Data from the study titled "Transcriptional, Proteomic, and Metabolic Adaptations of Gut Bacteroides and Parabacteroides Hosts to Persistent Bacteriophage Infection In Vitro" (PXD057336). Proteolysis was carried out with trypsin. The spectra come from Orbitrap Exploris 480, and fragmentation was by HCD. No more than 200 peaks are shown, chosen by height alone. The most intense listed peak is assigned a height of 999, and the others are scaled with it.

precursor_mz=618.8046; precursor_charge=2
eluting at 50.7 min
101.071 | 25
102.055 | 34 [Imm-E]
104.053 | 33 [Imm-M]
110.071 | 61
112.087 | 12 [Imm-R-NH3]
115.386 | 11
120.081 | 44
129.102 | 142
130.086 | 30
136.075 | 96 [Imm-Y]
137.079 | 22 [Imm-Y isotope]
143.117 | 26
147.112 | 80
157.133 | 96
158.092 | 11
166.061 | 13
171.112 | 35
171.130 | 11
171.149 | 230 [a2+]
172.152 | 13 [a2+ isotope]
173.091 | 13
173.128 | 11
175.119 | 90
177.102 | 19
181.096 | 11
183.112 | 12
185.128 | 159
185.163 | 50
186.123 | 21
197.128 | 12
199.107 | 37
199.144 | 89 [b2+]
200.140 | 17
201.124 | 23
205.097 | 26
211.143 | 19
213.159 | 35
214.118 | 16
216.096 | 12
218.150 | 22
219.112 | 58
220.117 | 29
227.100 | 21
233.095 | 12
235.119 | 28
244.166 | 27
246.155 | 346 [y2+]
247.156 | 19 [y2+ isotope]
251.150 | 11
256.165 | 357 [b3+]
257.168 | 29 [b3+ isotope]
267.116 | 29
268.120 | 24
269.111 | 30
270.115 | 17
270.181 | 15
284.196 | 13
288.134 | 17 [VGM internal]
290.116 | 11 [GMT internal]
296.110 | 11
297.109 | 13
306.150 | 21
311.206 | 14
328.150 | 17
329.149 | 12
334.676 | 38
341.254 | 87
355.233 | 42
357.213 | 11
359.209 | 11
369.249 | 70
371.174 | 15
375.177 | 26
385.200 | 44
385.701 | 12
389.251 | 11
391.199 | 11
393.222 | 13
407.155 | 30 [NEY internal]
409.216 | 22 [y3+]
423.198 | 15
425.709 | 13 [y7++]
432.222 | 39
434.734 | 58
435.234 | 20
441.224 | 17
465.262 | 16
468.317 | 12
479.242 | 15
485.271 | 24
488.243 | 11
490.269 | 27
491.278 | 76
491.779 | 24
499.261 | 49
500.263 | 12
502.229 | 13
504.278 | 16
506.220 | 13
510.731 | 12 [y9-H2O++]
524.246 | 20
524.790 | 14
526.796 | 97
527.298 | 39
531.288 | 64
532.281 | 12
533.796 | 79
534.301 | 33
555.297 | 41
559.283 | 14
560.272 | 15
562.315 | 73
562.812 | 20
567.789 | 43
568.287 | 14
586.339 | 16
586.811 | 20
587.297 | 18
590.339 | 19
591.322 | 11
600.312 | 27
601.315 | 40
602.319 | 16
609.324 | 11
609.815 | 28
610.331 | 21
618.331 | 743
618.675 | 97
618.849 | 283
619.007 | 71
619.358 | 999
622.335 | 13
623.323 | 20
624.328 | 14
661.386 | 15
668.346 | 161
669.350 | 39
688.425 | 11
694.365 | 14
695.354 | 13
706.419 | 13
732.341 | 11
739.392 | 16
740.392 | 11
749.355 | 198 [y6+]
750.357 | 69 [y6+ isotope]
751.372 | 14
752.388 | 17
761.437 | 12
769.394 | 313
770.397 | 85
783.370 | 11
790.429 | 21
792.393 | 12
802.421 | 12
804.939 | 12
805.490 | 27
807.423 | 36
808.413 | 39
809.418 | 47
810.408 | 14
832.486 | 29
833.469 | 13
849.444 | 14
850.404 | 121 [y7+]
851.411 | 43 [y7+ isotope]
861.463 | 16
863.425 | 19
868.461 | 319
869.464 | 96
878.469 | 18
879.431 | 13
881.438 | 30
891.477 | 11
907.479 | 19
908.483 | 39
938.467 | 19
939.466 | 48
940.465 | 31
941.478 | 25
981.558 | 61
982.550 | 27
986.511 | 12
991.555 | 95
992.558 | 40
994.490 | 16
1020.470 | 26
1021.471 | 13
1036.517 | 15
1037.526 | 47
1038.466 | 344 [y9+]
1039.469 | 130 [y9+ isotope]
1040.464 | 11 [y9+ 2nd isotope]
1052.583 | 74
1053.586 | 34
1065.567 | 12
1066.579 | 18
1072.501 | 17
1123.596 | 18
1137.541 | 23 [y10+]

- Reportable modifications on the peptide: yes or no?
  No modification to report.

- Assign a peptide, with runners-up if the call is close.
  VVGMTPNEYRA
Estimated confidence: very strong, 99%
Probably mixed in: LAAIVTHVADAR/2 at m/z 618.86, with y1+ (175.12); b2+ (185.13); b4+ (369.25); y4+ (432.22); b5+ (468.32); y5+ (531.29); y6+ (668.35); b7+ (706.42); y7+ (769.39); b8+ (805.49); y8+ (868.46); b10+ (991.56); y10+ (1052.58)